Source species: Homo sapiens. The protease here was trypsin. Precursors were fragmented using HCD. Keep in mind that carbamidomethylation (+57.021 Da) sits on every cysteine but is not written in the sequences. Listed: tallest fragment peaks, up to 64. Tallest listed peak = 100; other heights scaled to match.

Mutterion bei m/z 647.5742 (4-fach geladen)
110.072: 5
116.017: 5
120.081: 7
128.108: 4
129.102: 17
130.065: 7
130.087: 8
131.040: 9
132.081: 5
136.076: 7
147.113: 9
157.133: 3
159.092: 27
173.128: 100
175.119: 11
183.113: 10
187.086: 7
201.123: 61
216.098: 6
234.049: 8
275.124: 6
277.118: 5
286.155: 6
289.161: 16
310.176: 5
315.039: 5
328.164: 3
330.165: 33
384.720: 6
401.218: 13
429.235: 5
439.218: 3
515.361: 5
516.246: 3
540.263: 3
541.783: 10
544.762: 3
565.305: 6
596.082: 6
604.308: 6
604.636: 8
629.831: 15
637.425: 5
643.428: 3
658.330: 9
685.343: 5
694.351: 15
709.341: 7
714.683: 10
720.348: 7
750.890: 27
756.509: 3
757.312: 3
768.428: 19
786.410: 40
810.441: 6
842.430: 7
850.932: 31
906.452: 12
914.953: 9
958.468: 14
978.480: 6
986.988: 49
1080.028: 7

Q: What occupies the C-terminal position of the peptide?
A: Arginine, written R.

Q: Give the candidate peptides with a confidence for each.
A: SLEVWGSQEALEEAKEVRQENR
Chance of being right: 0.99
Alternative assignments: nothing close

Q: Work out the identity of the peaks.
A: 159.092 imm(W); 173.128 a2; 175.119 y1; 183.113 b2-H2O; 201.123 b2; 216.098 internal SQ; 286.155 internal VW; 289.161 y2; 330.165 b3; 401.218 y6++; 429.235 b4; 565.305 y9++; 629.831 y10++; 658.330 y17+++; 685.343 y5-NH3; 694.351 y11++; 720.348 y18+++; 750.890 y12++; 786.410 y13++; 842.430 y14-NH3++; 850.932 y14++; 906.452 y15-NH3++; 914.953 y15++; 958.468 y16++; 978.480 y17-NH3++; 986.988 y17++; 1080.028 y18++